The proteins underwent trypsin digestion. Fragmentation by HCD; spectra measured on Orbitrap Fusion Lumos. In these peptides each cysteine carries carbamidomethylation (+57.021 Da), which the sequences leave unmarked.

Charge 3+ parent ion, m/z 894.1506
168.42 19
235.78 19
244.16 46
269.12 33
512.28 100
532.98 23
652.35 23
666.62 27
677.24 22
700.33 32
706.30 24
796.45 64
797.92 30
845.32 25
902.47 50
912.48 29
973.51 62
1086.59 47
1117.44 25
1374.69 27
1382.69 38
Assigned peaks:
244.16  y2
512.28  y5
902.47  y8
973.51  y9
1086.59  y10
796.45  b8
1382.69  b14
269.12  internal-PGN
Hits: {"VGEGVQLLPMTAGEIVLAYNLPGNPK": 0.90}
Theoretical neutral mass: 2679.4306 Da
Precursor mass error: -0.2 ppm
Intensity explained: 57%
Backbone bonds with an ion: 7 of 25
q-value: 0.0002
Measured neutral mass: 2679.430 Da
Order not fixed by the main ion series: V1-L8, P9-E14, I15-V16, Y19-L21, P22-N24, P25-K26